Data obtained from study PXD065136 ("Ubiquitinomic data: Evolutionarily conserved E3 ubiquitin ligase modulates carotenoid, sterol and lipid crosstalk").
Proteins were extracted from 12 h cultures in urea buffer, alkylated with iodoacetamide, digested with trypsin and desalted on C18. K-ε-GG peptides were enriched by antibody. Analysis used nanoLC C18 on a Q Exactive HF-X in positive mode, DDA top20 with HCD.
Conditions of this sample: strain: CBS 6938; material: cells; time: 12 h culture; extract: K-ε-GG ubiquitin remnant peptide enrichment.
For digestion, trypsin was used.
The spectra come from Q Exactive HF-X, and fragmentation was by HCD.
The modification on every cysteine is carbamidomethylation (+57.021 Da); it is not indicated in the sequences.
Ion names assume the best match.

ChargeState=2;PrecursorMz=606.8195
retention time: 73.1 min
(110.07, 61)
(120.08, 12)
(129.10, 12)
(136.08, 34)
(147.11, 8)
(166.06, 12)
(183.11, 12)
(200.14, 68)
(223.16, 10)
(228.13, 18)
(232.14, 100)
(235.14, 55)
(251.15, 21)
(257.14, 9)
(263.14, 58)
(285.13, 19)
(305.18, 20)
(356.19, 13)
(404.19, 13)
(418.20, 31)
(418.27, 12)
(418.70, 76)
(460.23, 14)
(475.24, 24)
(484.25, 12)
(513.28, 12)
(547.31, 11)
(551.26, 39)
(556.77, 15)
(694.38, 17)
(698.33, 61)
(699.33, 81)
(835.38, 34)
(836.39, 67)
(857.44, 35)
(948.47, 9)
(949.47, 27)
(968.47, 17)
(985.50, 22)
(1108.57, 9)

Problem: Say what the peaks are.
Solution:
* 147.11 = y1
* 305.18 = y3
* 418.27 = y4
* 547.31 = y5
* 694.38 = y6
* 857.44 = y7
* 985.50 = y8
* 228.13 = b2
* 356.19 = b3
* 129.10 = y1-H2O
* 968.47 = y8-NH3
* 484.25 = y8-H2O++
* 200.14 = a2
* 120.08 = Imm-F
* 136.08 = Imm-Y

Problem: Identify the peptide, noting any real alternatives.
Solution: NLQYFEISAK
Conf.: 99%
Alternatives: nothing close

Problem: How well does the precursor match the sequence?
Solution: The m/z calculates to 606.8166, so the error is +4.8 ppm.

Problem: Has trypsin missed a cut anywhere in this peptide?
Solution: No site was missed.

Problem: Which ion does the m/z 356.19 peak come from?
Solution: m/z 356.19: b3, the first 3 residues (NLQ), charge 1+.

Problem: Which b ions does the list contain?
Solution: b2 and b3.